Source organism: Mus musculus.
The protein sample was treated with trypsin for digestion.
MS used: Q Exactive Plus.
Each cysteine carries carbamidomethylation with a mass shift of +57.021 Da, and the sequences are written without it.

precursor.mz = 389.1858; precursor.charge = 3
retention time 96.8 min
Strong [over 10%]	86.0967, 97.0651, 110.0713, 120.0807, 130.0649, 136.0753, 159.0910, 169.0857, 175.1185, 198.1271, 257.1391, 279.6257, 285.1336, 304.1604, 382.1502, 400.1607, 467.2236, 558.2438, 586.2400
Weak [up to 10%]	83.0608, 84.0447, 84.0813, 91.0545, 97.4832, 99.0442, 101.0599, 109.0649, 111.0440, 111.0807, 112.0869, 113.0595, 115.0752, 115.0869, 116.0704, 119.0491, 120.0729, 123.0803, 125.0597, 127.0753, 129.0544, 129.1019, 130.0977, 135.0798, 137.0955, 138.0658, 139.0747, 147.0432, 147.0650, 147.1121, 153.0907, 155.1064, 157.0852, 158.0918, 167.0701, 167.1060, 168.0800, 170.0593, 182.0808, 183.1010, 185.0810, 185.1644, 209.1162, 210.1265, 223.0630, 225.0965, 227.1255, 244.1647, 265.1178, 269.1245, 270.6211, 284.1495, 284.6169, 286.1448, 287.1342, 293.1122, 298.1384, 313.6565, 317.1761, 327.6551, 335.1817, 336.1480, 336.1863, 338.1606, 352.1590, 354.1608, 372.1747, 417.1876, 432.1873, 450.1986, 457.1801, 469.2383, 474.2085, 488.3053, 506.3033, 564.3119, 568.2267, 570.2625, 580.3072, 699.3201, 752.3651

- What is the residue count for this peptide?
  Length: 8 residues.

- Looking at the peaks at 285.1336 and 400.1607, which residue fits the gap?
  It works out to 115.0271, which fits aspartate (D) (residue mass 115.0269).

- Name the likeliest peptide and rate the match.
  HFDWLYER
Posterior probability: 99%
Other contenders: none

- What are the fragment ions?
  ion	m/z
y3	467.2236
immonium L/I	86.0967
immonium H	110.0713
y1	175.1185
immonium Y	136.0753
b2	285.1336
y2	304.1604
b3-18	382.1502
b3	400.1607
a4	558.2438
a2	257.1391
b4	586.2400
immonium F	120.0807
immonium W	159.0910
int YE-28	265.1178
int YE	293.1122
y2-17	287.1342
y4	580.3072
y1-17	158.0918
immonium E-18	84.0447
y3-17	450.1986
b4-18	568.2267
b4-18^2	284.6169
immonium R-17	112.0869
b5	699.3201

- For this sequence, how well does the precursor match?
  The m/z calculates to 389.1857, so the error is +0.3 ppm.

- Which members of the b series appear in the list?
  b2, b3, b4 and b5.

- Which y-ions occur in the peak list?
  y1, y2, y3 and y4.

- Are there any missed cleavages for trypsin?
  Missed cleavages: none.